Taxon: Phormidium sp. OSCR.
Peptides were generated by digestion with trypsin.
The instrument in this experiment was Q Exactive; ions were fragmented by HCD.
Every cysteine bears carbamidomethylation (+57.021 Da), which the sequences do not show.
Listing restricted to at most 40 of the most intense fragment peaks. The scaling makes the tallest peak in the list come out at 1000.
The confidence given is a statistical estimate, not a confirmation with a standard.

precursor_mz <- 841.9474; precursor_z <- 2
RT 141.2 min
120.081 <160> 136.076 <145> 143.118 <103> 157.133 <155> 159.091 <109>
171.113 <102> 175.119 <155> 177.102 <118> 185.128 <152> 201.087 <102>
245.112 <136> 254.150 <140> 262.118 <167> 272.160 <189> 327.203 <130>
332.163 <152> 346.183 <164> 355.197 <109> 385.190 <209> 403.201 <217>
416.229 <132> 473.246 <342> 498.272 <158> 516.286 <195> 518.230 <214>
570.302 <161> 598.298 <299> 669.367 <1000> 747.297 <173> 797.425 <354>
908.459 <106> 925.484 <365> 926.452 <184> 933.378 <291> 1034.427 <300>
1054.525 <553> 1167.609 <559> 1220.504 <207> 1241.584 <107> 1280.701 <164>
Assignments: 175.119 y1, 416.229 y4, 473.246 y5, 669.367 y7, 797.425 y8, 925.484 y9, 1054.525 y10, 1167.609 y11, 1280.701 y12, 185.128 b2, 272.160 b3, 403.201 b4, 516.286 b5, 908.459 y9-NH3, 254.150 b3-H2O, 385.190 b4-H2O, 498.272 b5-H2O, 157.133 a2, 332.163 internal-LSM
Sequence: ALSMLLEQQPVGGPSR, probability 99%
Modifications: none; Mass error: -1.1 ppm; Explained intensity: 60%; Observed mass: 1681.880 Da; Order not shown by the fragments: A1-L2, P10-V11, G13-S15